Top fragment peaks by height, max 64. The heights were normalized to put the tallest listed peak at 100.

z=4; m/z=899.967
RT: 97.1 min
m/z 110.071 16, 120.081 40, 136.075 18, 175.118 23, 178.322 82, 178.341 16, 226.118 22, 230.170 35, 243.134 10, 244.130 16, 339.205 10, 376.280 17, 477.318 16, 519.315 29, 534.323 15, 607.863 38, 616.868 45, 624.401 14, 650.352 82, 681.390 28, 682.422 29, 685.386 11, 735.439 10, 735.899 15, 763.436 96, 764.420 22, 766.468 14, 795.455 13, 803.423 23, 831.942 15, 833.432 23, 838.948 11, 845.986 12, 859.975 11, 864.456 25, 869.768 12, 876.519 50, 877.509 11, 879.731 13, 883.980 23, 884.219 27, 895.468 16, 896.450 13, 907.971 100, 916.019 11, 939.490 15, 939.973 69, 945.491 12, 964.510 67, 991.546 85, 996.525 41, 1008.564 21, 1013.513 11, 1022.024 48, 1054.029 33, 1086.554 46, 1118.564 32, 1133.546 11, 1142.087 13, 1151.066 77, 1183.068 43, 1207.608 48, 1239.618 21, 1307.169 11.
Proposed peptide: AFAMIIDK(+229.16)LEEDISSSM(+15.99)TNSTAASRPPVTLR
Probability correct: 0.90
Modifications: a TMT 6/10/11-plex tag on K8 and oxidation on M17; Elemental formula: C151[13C]4H259N40[15N]O52S2; Calculated monoisotopic mass: 3595.8429 Da; Explained intensity: 55%; Backbone bonds with an ion: 12 of 30; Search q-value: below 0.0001; Source protein: Poly(rC)-binding protein 2 (PCBP2, Q15366); Location: 71-101; Organism: Homo sapiens; Measured neutral mass: 3595.839 Da; Order taken from the database: A1-K8, S15-M17, N19-T21, A22-R25, P26-L30
Ions assigned: 120.081 (immonium F), 175.118 (y1+), 226.118 (int. TAA-H2O), 230.170 (cleaved tag), 244.130 (int. TAA), 534.323 (y10++), 607.863 (b9-H2O++), 616.868 (b9++), 681.390 (b10++), 682.422 (y6+), 685.386 (y13++), 735.899 (y14++), 803.423 (b12++), 859.975 (b13++), 864.456 (y17-CH4SO++), 895.468 (prec-H2O++++), 896.450 (y17++), 907.971 (y18-CH4SO++), 939.973 (y18++), 964.510 (y19-CH4SO++), 996.525 (y19++), 1022.024 (y20-CH4SO++), 1054.029 (y20++), 1086.554 (y21-CH4SO++), 1118.564 (y21++), 1151.066 (y22-CH4SO++), 1183.068 (y22++), 1207.608 (y23-CH4SO++), 1239.618 (y23++)

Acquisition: The analysed material came from Homo sapiens. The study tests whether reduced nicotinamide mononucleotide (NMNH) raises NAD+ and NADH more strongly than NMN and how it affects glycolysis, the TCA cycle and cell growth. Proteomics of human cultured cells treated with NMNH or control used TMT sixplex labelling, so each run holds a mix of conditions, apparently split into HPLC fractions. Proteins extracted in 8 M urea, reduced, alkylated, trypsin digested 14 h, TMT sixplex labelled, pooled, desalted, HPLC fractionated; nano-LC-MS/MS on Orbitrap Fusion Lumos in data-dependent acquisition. Experimental condition: material: cultured cells. The sample was digested using trypsin. Spectra were recorded on Orbitrap Fusion Lumos using HCD fragmentation.